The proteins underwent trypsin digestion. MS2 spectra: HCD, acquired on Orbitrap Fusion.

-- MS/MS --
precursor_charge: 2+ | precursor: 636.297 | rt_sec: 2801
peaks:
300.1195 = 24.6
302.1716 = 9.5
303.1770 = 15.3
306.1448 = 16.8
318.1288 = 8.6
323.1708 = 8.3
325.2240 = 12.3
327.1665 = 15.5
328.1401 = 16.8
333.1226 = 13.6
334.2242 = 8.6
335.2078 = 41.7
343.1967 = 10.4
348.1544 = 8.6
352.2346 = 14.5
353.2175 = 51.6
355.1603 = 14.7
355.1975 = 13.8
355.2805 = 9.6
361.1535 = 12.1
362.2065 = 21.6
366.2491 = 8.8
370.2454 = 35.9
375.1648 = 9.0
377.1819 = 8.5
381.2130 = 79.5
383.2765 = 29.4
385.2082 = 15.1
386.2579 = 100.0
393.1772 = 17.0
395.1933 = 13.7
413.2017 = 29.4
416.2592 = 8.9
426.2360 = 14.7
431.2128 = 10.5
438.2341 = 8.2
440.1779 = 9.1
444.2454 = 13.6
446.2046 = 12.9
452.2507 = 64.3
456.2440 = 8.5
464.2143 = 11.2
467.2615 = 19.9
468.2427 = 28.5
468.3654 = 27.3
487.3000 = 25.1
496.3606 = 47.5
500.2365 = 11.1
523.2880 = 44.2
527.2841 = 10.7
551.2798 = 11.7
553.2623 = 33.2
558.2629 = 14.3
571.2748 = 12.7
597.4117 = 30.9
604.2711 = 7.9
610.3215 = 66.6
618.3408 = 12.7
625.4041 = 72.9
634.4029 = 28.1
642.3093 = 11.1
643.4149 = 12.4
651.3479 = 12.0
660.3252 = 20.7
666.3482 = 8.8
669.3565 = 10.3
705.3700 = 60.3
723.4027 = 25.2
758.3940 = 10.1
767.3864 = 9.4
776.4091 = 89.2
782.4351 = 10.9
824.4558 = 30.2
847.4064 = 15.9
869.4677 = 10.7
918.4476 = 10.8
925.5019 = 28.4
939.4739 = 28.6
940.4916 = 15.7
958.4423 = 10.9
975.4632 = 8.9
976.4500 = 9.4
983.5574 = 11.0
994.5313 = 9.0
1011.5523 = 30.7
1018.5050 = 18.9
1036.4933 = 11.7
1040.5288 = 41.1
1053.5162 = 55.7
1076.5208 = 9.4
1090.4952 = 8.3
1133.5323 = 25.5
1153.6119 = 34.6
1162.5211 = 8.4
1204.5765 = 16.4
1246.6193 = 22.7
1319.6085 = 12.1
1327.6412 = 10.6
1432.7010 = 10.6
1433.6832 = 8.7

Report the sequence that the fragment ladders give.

Precursor m/z = 636.297, charge = 2+, neutral mass = 1270.579 Da.

y series, C-terminal residue first, counted from water plus a proton (19.018):
y2 303.1770: +284.1592 = perhaps Q + R (order unknown)
y3 416.2592: +113.0822 = L/I
y4 487.3000: +71.0408 = A
y5 618.3408: +131.0408 = M
y6 705.3700: +87.0292 = S
y7 776.4091: +71.0391 = A
y8 939.4739: +163.0648 = Y
y9 1053.5162: +114.0423 = N
The last y ion falls 218.07 short of MH+, which corresponds to perhaps A + M(+15.99), or M + S (order unknown)

These steps get as far as <gap 218.07>NYASMAL<gap 284.1592>, leaving the gaps open. Each L may be isoleucine.

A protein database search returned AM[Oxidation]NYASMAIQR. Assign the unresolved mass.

The gap of 218.07 is AM[Oxidation], calculated 218.073.
The gap of 284.1592 is QR, calculated 284.160.
Its calculated mass is 1270.580 Da, and the precursor gives 1270.579.

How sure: confident, 99%
Ions assigned: 303.1770 -> y2 | 416.2592 -> y3 | 487.3000 -> y4 | 618.3408 -> y5 | 705.3700 -> y6 | 776.4091 -> y7 | 939.4739 -> y8 | 1053.5162 -> y9 | 333.1226 -> b3 | 758.3940 -> y7-H2O | 1036.4933 -> y9-NH3